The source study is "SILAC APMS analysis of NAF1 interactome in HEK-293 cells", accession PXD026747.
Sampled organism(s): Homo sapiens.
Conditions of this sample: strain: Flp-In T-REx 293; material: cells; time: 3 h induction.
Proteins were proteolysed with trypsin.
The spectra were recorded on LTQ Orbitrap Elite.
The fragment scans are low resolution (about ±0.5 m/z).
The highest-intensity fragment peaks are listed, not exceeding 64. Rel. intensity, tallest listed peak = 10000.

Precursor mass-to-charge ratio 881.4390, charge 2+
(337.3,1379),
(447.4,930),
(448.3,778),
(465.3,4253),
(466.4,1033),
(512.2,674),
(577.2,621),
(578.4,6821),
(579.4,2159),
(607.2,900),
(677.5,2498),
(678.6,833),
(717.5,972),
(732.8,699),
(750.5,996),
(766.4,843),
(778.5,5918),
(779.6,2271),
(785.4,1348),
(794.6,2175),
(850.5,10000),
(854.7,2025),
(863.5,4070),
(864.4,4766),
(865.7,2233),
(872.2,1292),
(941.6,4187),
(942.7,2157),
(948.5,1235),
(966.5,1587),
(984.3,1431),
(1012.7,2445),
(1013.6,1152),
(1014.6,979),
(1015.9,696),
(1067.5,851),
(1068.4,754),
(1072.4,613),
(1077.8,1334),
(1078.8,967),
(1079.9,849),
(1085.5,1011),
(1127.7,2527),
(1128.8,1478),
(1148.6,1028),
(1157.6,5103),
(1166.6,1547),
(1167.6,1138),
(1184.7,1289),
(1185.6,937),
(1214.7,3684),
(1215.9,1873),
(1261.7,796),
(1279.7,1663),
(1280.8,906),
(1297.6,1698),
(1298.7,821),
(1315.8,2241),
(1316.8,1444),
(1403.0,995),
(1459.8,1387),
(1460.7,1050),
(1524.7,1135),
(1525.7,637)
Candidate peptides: {"SSGAGSTSDAYTVIQVGR[+6.0201]": "firm, 99%"}
Modifications: a heavy SILAC label on R18
Chemical formula: C66[13C]6H118N22O29
Calculated mass: 1760.8636 Da
Mass error: -0.1 ppm
Matched intensity: 61%
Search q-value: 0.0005
Neutral mass: 1760.863 Da
Interpreted peaks: 337.3 (y3), 447.4 (y4-H2O or b6), 465.3 (y4), 466.4 (y4+i), 578.4 (y5), 579.4 (y5+i), 677.5 (y6), 678.6 (y6+i), 750.5 (b9), 778.5 (y7), 779.6 (y7+i), 794.6 (y16(2+)), 941.6 (y8), 942.7 (y8+i), 966.5 (b11-H2O), 984.3 (b11), 1012.7 (y9), 1013.6 (y9+i), 1067.5 (b12-H2O), 1085.5 (b12), 1127.7 (y10), 1128.8 (y10+i), 1166.6 (b13-H2O), 1167.6 (b13-H2O+i), 1184.7 (b13), 1185.6 (b13+i), 1214.7 (y11), 1215.9 (y11+i), 1279.7 (b14-H2O), 1280.8 (b14-H2O+i), 1297.6 (b14), 1315.8 (y12), 1316.8 (y12+i), 1459.8 (y14), 1460.7 (y14+i), 1524.7 (b16), 1525.7 (b16+i)